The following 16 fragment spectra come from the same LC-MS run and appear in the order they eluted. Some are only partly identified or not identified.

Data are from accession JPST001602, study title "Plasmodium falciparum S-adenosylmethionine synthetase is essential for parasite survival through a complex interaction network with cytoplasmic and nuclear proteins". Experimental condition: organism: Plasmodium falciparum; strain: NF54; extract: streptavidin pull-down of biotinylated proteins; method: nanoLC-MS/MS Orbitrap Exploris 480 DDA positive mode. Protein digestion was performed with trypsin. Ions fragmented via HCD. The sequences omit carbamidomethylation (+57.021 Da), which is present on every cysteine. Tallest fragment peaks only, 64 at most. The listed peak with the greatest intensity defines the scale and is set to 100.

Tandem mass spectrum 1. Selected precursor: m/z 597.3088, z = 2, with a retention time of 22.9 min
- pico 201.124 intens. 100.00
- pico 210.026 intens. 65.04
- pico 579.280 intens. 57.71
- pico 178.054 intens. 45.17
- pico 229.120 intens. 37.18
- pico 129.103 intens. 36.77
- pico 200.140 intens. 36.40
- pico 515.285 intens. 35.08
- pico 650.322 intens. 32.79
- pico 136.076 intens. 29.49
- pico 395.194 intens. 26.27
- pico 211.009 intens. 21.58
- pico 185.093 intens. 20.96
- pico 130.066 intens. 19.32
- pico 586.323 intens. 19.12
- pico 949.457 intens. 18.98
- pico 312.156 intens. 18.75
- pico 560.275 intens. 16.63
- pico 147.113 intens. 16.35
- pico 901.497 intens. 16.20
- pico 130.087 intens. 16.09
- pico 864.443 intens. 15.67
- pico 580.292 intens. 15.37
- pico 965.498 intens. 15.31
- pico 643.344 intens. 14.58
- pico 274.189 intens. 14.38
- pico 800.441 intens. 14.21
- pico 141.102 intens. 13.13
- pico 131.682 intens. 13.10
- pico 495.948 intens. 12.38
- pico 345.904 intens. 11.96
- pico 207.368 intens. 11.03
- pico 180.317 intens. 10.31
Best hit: DITTLAPSTM[Oxidation]K
Certainty: confident, 99%
Molecular formula: C50H88N12O19S; Matched intensity: 52%; Measured neutral mass: 1192.603 Da
Assigned peaks:
y(1)-H2O+	129.103
y(1)-NH3+	130.087
y(1)+	147.113
a(2)+	201.124
b(2)+	229.120
b(3)-H2O+	312.156
y(3)+	395.194
y(5)-CH4SO+	515.285
y(5)+	579.280
y(6)-CH4SO+	586.323
y(6)+	650.322
y(8)+	864.443
y(9)-CH4SO+	901.497
y(9)+	965.498

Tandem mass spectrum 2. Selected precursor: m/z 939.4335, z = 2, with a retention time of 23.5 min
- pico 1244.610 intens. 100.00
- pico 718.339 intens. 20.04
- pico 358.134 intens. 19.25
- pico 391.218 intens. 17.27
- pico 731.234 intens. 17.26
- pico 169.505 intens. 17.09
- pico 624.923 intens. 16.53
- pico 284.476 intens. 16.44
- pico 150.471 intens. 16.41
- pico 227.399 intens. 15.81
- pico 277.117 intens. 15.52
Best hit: FENNEPTTNIDEEGIR
Certainty: possible, 60%
Measured neutral mass: 1876.852 Da
Assigned peaks:
b(2)+	277.117
internal ENN	358.134
y(6)+	718.339
y(11)+	1244.610

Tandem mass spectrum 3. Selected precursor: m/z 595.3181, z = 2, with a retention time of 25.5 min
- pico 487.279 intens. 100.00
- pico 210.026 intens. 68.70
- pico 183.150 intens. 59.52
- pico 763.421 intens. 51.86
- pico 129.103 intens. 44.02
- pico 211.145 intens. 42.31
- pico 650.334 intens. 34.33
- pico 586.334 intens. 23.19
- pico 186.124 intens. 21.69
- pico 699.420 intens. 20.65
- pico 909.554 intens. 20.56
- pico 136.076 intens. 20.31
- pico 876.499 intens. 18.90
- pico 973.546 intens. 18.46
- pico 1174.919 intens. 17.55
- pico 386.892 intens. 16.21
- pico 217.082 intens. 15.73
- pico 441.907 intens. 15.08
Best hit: TDPLIM[Oxidation]NTIR
Certainty: probable, 90%
Molecular formula: C50H88N14O17S; Matched intensity: 50%; Measured neutral mass: 1188.622 Da
Assigned peaks:
b(2)+	217.082
y(8)++	487.279
y(5)-CH4SO+	586.334
y(5)+	650.334
y(6)-CH4SO+	699.420
y(6)+	763.421
y(7)+	876.499
y(8)-CH4SO+	909.554
y(8)+	973.546

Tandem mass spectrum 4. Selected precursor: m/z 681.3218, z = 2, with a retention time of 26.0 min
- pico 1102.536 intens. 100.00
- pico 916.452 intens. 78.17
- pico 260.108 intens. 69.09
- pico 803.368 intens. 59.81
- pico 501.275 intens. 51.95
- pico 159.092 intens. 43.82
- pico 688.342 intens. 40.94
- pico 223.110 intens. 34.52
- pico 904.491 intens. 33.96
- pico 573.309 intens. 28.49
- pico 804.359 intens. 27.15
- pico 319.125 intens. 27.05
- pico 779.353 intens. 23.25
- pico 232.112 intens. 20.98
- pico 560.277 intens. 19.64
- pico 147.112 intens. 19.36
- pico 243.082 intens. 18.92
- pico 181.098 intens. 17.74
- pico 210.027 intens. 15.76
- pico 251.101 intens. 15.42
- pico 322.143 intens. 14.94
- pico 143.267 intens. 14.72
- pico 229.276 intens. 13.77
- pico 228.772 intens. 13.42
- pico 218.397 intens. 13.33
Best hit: VCWLDDNGVQR
Certainty: confident, 99%
Molecular formula: C57H88N18O19S; Matched intensity: 54%; Measured neutral mass: 1360.629 Da
Assigned peaks:
immonium W	159.092
a(2)+	232.112
b(2)+	260.108
y(5)+	573.309
y(6)+	688.342
y(7)+	803.368
y(8)+	916.452
y(9)+	1102.536

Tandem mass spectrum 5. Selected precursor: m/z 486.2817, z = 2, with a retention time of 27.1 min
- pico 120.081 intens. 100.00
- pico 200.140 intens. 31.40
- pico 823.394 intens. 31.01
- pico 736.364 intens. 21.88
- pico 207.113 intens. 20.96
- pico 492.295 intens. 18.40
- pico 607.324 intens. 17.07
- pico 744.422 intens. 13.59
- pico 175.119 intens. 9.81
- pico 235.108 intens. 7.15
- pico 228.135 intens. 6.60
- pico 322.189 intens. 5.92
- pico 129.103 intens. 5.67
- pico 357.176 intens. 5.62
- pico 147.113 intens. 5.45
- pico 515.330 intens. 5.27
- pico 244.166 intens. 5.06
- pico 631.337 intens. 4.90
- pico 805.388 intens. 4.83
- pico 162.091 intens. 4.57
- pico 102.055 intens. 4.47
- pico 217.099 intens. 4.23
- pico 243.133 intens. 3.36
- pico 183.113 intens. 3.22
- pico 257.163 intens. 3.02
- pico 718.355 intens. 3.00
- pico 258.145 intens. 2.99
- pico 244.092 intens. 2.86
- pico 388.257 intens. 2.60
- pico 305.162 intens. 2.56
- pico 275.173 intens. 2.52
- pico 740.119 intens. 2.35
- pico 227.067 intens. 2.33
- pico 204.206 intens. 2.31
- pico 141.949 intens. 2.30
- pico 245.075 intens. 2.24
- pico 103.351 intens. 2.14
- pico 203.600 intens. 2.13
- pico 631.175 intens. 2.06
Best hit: INIENIQK
Certainty: confident, 98%
Molecular formula: C42H74N12O14; Matched intensity: 22%; Measured neutral mass: 970.549 Da
Assigned peaks:
immonium E	102.055
y(1)-H2O+	129.103
y(1)+	147.113
a(2)+	200.140
b(2)+	228.135
y(2)-H2O+	257.163
y(2)-NH3+	258.145
y(2)+	275.173
y(3)+	388.257
y(5)+	631.337
y(6)+	744.422

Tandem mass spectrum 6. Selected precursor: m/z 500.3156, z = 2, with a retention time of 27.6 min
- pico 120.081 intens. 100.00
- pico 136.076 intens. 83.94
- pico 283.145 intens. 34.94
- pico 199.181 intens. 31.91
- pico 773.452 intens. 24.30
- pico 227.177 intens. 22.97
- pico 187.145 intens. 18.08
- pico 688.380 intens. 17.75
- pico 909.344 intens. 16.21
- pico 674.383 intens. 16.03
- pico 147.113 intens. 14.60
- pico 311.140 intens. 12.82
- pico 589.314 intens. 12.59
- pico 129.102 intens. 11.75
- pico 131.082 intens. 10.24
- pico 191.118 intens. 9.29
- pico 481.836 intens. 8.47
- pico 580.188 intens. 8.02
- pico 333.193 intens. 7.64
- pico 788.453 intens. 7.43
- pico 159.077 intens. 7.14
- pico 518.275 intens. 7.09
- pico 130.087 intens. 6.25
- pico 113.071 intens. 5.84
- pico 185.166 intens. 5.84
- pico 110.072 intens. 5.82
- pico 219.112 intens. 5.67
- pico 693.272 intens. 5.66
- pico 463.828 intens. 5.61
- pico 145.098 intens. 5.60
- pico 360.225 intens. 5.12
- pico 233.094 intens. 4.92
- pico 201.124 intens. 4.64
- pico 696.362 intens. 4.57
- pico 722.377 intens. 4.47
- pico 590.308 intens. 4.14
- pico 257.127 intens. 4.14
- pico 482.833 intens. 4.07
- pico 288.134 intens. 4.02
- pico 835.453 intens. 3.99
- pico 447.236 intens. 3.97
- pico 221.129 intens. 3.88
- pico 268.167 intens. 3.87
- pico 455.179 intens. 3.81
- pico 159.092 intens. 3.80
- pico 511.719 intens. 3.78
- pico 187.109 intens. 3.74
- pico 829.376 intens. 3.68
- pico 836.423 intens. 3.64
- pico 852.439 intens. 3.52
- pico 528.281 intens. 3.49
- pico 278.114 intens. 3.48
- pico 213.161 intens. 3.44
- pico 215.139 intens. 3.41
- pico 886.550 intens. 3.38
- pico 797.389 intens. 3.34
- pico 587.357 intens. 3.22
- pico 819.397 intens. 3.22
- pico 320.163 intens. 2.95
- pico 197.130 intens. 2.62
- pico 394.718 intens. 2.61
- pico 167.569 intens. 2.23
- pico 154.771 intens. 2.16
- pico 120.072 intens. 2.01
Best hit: LLVSNLNVK
Certainty: confident, 99%
Molecular formula: C45H82N12O13; Matched intensity: 21%; Measured neutral mass: 998.617 Da
Assigned peaks:
y(1)-H2O+	129.102
y(1)-NH3+	130.087
y(1)+	147.113
a(2)+	199.181
b(2)+	227.177
y(3)+	360.225
y(5)+	587.357
y(6)+	674.383
y(7)+	773.452
y(8)+	886.550
Probable co-eluting peptide: YFVAANWK/2 at m/z 499.76, with b(2)+ 311.140, y(2)+ 333.193, y(3)+ 447.236, y(4)+ 518.275, y(5)+ 589.314, y(6)+ 688.380, y(7)+ 835.453

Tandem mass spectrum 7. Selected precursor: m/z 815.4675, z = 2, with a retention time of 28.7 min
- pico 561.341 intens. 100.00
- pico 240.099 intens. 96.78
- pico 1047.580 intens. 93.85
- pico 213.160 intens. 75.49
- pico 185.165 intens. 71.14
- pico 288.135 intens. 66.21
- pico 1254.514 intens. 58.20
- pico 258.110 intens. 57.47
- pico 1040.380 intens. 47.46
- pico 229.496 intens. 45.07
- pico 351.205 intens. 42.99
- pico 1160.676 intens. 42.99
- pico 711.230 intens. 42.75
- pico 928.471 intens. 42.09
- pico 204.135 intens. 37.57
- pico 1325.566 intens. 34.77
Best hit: VLEQLTEQKPIFGK
Certainty: probable, 90%
Molecular formula: C75H124N18O22; Matched intensity: 65%; Measured neutral mass: 1628.920 Da
Assigned peaks:
a(2)+	185.165
y(2)+	204.135
b(2)+	213.160
internal EQ-H2O	240.099
internal EQ	258.110
y(3)+	351.205
y(5)+	561.341
y(9)+	1047.580
y(10)+	1160.676

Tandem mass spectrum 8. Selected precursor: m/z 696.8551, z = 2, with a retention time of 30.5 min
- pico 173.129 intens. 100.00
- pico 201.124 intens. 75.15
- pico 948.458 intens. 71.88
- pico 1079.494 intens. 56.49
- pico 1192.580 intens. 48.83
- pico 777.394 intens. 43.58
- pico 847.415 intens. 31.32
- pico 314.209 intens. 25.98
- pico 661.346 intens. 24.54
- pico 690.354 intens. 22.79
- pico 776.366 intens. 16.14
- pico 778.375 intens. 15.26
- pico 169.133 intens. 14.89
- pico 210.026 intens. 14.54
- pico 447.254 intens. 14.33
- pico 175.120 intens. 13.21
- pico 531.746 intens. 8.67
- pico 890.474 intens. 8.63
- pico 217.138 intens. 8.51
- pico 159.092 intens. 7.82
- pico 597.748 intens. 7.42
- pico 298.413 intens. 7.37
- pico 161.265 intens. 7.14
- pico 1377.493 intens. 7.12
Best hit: TVLMTADQMLNR
Certainty: confident, 99%
Molecular formula: C57H101N17O19S2; Matched intensity: 72%; Measured neutral mass: 1391.696 Da
Assigned peaks:
a(2)+	173.129
y(1)+	175.120
b(2)+	201.124
b(3)+	314.209
y(9)-NH3++	531.746
y(5)+	661.346
y(6)+	776.366
y(7)+	847.415
y(8)+	948.458
y(9)+	1079.494
y(10)+	1192.580

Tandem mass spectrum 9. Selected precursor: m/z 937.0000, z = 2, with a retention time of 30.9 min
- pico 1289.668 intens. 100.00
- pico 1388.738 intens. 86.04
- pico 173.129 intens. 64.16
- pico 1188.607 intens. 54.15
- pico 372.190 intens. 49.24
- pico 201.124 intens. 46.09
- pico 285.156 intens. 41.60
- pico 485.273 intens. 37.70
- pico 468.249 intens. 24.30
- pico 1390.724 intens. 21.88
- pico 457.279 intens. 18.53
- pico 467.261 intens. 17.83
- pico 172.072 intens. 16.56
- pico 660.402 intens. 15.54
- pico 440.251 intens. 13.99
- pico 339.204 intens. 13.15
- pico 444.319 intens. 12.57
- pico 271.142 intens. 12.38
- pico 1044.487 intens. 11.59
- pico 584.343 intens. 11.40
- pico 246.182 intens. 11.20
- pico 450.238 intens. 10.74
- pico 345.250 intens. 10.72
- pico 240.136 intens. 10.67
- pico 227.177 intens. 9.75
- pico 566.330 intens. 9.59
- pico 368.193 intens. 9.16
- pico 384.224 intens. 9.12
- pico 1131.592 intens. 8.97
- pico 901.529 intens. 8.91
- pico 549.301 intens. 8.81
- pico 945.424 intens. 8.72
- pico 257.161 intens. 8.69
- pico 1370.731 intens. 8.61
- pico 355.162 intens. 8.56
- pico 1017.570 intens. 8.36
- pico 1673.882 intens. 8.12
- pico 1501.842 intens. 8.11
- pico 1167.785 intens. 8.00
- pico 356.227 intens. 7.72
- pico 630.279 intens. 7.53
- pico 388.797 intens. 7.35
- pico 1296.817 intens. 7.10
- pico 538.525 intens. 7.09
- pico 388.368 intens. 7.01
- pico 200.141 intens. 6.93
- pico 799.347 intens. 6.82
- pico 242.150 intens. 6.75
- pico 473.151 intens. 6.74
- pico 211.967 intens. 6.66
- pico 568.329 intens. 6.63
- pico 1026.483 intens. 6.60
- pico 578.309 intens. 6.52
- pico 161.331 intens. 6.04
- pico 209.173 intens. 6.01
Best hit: TVGNIVTGDDLQTDVVVK
Certainty: confident, 99%
Molecular formula: C80H137N21O30; Matched intensity: 74%; Measured neutral mass: 1871.985 Da
Assigned peaks:
internal GN	172.072
a(2)+	173.129
b(2)+	201.124
b(3)-H2O+	240.136
internal LQ	242.150
y(2)+	246.182
internal VGN	271.142
internal GNI	285.156
y(3)+	345.250
b(4)-NH3+	355.162
b(4)+	372.190
internal VGNI	384.224
y(4)+	444.319
a(5)+	457.279
b(5)-H2O+	467.261
b(5)-NH3+	468.249
b(5)+	485.273
b(6)-H2O+	566.330
b(6)+	584.343
y(6)+	660.402
y(8)+	901.529
y(10)+	1131.592
y(11)+	1188.607
y(12)+	1289.668
y(13)-H2O+	1370.731
y(13)+	1388.738

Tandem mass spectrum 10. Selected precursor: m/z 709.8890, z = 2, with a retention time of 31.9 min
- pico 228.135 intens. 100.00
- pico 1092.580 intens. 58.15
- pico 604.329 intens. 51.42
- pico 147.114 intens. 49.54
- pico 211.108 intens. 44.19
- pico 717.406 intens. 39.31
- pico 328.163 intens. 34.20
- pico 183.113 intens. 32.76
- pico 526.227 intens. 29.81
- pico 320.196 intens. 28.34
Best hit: INVNNFILQSEK
Certainty: probable, 90%
Molecular formula: C63H103N17O20; Matched intensity: 81%; Measured neutral mass: 1417.763 Da
Assigned peaks:
y(1)+	147.114
b(2)-NH3+	211.108
b(2)+	228.135
internal NVN	328.163
y(5)+	604.329
y(6)+	717.406
y(9)+	1092.580

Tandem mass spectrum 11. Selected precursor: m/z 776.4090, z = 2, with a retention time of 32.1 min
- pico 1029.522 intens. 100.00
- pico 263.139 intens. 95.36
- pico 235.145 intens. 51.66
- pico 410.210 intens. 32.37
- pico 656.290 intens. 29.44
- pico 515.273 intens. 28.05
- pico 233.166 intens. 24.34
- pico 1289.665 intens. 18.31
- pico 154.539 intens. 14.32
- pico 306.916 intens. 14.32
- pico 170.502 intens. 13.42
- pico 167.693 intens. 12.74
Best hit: YVFLPSNEIDVQK
Certainty: probable, 90%
Molecular formula: C72H110N16O22; Matched intensity: 82%; Measured neutral mass: 1550.803 Da
Assigned peaks:
a(2)+	235.145
b(2)+	263.139
b(3)+	410.210
y(9)++	515.273
internal PSNEID	656.290
y(9)+	1029.522
y(11)+	1289.665

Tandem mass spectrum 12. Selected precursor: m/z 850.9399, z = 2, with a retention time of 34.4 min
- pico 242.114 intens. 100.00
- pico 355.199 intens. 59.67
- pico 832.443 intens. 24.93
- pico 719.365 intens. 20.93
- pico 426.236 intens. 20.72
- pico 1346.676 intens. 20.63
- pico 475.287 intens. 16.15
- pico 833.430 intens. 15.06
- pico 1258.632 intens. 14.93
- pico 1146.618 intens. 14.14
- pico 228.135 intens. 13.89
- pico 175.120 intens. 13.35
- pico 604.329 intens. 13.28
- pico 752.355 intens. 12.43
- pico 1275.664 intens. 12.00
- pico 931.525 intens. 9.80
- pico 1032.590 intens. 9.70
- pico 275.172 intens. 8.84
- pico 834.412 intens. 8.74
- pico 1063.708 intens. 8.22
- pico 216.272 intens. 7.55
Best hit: [Acetyl]-AQLAENTVLDESIQK
Certainty: confident, 99%
Molecular formula: C72H121N19O28; Matched intensity: 82%; Measured neutral mass: 1699.865 Da
Assigned peaks:
b(2)+	242.114
y(2)+	275.172
b(3)+	355.199
b(4)+	426.236
y(4)+	475.287
y(5)+	604.329
y(6)+	719.365
b(7)-H2O+	752.355
y(7)+	832.443
y(8)+	931.525
y(10)+	1146.618
y(11)-NH3+	1258.632
y(11)+	1275.664
y(12)+	1346.676

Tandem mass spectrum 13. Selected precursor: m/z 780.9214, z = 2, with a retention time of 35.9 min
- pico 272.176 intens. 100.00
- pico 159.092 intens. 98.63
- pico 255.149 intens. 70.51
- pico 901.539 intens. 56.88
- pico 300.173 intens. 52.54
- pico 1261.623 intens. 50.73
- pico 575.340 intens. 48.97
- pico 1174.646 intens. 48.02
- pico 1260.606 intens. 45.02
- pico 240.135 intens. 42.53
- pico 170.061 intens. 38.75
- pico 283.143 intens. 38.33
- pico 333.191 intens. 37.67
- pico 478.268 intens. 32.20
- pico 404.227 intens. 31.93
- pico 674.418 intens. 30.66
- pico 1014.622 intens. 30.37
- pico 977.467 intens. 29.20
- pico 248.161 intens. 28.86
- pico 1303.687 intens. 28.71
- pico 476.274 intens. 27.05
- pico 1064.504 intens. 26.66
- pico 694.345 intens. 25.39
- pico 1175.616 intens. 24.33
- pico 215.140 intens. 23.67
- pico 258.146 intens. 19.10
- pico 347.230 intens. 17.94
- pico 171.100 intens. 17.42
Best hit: GSIECLNLVVEVTK
Certainty: confident, 99%
Molecular formula: C67H117N17O23S; Matched intensity: 34%; Measured neutral mass: 1559.828 Da
Assigned peaks:
b(3)-H2O+	240.135
y(2)+	248.161
b(3)+	258.146
y(3)+	347.230
y(4)+	476.274
y(5)+	575.340
y(6)+	674.418
y(8)+	901.539
y(9)+	1014.622
y(10)+	1174.646
y(11)+	1303.687

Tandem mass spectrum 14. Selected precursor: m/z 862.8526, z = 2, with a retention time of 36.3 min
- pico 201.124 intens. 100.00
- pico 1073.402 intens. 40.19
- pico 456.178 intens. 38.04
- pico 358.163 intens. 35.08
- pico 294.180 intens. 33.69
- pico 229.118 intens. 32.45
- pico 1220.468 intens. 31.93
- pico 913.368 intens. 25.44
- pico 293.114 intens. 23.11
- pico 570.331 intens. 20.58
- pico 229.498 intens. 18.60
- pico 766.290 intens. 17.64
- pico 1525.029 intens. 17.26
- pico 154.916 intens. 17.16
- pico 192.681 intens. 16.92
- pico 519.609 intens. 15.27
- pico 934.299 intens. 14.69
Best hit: DIEFFCFCDNTEK
Certainty: confident, 99%
Molecular formula: C75H105N17O26S2; Matched intensity: 57%; Measured neutral mass: 1723.691 Da
Assigned peaks:
a(2)+	201.124
b(2)+	229.118
b(3)+	358.163
y(6)+	766.290
y(7)+	913.368
y(8)+	1073.402
y(9)+	1220.468

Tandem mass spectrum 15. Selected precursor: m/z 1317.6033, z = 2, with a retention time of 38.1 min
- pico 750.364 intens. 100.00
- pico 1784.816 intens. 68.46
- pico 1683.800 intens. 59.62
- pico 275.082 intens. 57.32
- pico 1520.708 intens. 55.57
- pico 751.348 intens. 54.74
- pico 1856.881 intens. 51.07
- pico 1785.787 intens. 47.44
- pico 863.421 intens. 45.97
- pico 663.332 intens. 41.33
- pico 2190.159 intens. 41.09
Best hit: GCGIVEYATYEEAQEAISSLNDSK
Certainty: probable, 90%
Molecular formula: C111H172N28O44S; Matched intensity: 52%; Measured neutral mass: 2633.192 Da
Assigned peaks:
b(3)+	275.082
y(6)+	663.332
y(7)+	750.364
y(14)+	1520.708
y(16)+	1784.816

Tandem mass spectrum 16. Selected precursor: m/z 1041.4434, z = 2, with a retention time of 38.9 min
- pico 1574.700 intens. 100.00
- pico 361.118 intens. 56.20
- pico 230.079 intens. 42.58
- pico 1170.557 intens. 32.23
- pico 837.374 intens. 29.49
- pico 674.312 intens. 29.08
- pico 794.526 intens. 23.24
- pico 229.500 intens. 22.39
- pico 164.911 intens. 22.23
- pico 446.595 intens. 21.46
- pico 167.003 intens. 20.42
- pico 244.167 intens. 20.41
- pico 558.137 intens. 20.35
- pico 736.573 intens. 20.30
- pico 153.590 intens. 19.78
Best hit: NDMFPCFGYLYPEGTDR
Certainty: probable, 90%
Molecular formula: C93H128N22O29S2; Matched intensity: 60%; Measured neutral mass: 2080.872 Da
Assigned peaks:
b(2)+	230.079
b(3)+	361.118
y(6)+	674.312
y(7)+	837.374
y(10)+	1170.557
y(13)+	1574.700